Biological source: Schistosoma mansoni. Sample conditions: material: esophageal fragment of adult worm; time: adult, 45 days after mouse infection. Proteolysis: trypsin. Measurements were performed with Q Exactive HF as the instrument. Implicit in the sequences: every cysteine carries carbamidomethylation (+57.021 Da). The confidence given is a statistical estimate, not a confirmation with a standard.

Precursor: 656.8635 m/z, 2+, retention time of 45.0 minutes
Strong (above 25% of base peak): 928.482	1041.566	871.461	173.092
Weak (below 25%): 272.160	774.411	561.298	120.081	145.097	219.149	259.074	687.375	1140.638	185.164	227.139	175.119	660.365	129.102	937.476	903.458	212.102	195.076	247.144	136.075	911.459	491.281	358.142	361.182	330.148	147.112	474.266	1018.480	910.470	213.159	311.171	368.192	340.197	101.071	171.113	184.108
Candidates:
1. TAVIGPNVSIGER - firm
Modifications: none
Molecular formula: C56H97N17O19
Precursor mass error: -1.7 ppm
Matched intensity: 80%
Backbone bonds with an ion: 10 of 12
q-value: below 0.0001
Source protein: Putative mannose-1-phosphate guanyltransferase (G4V8W3)
Species: Schistosoma mansoni
Measured neutral mass: 1311.712 Da
Assigned peaks: 175.12 [y1 +R]; 361.18 [y3 +GE]; 474.27 [y4 +I]; 561.30 [y5 +S]; 660.37 [y6 +V]; 774.41 [y7 +N]; 871.46 [y8 +P]; 928.48 [y9 +G]; 1041.57 [y10 +I]; 1140.64 [y11 +V]; 173.09 [b2 +TA]; 272.16 [b3 +V]; 910.47 [y9-H2O]; 911.46 [y9-NH3]; 145.10 [a2]; 171.11 [internal AV]; 184.11 [internal PN-CO]; 185.16 [internal VI-CO]; 212.10 [internal PN]; 213.16 [internal VI]; 311.17 [internal PNV]; 368.19 [internal GPNV]